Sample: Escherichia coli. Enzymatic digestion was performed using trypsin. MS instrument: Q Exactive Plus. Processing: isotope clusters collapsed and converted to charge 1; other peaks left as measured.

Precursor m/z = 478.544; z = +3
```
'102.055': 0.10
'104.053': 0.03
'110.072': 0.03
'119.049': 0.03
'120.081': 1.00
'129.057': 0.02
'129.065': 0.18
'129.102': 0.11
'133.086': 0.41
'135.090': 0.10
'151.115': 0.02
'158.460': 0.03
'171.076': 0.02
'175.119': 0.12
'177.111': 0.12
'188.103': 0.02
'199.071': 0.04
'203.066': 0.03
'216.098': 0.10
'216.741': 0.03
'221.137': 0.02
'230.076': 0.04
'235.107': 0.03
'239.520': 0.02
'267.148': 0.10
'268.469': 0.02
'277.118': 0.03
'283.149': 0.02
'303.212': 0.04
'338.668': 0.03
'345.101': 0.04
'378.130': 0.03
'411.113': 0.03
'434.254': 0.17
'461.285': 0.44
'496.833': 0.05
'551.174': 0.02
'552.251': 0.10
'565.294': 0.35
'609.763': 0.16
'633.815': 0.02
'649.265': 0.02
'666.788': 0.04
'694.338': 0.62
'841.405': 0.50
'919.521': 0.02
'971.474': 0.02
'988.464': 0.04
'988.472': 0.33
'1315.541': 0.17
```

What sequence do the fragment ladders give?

The precursor has m/z 478.544 and charge 3+, which gives a neutral mass of 1432.610 Da.

Take water plus a proton (19.018) as the start and read the y series from the C-terminus:
y1 175.119: +156.101 = R
y2 303.212: +128.093 = K
y3 434.254: +131.042 = M
y4 565.294: +131.040 = M
y5 694.338: +129.044 = E
y6 841.405: +147.067 = F
y7 988.472: +147.067 = F
The whole peptide (MH+) lies 445.15 above the last y ion, matching an open gap

Result: (445.15 Da)FFEMMKR, incomplete where a mass is shown.

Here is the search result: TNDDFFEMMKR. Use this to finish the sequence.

445.15: TNDD, 445.144 by calculation
The whole peptide comes to 1432.612 Da, against 1432.610 measured.

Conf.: almost certain
Ions assigned: y(1) +R at 175.119 | y(2) +K at 303.212 | y(3) +M at 434.254 | y(4) +M at 565.294 | y(4)++ at 283.149 | y(5) +E at 694.338 | y(6) +F at 841.405 | y(7) +F at 988.472 | y(8)++ +D at 552.251 | y(9)++ +D at 609.763 | y(10)++ +N at 666.788 | b(2) +TN at 216.098 | y(5)-H2O++ at 338.668 | y(10)-NH3 at 1315.541 | b(2)-NH3 at 199.071 | a(2) at 188.103 | internal ND at 230.076 | internal FE at 277.118 | internal NDD at 345.101 | internal DDF at 378.130 | Imm-E at 102.055 | Imm-M at 104.053 | Imm-F at 120.081